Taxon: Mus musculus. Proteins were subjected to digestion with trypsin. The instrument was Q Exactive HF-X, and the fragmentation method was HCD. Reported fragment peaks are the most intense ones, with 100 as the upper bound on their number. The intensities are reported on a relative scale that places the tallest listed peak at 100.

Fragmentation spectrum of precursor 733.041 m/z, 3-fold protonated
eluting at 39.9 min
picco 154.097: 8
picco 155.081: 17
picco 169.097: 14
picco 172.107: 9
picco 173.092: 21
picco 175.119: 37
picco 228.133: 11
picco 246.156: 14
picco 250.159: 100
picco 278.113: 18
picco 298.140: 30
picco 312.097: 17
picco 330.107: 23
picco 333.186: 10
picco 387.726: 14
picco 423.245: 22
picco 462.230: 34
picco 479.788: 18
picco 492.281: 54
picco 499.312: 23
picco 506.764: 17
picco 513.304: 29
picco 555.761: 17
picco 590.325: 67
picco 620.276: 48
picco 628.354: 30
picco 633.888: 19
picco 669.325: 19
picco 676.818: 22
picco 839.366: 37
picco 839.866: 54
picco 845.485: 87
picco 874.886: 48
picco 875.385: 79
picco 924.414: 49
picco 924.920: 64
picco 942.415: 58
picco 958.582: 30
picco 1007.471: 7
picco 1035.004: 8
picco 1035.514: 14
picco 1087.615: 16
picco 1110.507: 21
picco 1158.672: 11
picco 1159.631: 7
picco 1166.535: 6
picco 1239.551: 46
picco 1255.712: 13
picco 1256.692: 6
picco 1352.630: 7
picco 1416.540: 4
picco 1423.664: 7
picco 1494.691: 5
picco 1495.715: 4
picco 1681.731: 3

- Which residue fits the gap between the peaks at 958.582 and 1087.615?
  Measured gap 129.033 versus residue mass 129.043: a match to glutamate (E).

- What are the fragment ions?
  175.12 is y1 +R, 246.16 is y2 +A, 333.19 is y3 +S, 462.23 is y4 +E, 590.33 is y5 +K, 387.73 is y7++ +AL, 845.49 is y8 +A, 423.25 is y8++, 958.58 is y9 +L, 479.79 is y9++, 1087.62 is y10 +E, 1255.71 is y12 +PA, 628.35 is y12++, 1035.00 is y21++, 669.33 is b7, 942.42 is b10 +GES, 1110.51 is b12 +PA, 555.76 is b12++, 1239.55 is b13 +E, 620.28 is b13++, 1352.63 is b14 +L, 676.82 is b14++, 1423.66 is b15 +A, 1494.69 is b16 +A, 169.10 is b2-NH3, 924.41 is b10-H2O, 155.08 is GP internal, 298.14 is PAE internal, 1035.51 is y21++ isotope

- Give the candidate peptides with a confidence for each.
  KGGPEEAGESPAELAALKESAR (prob. 99%)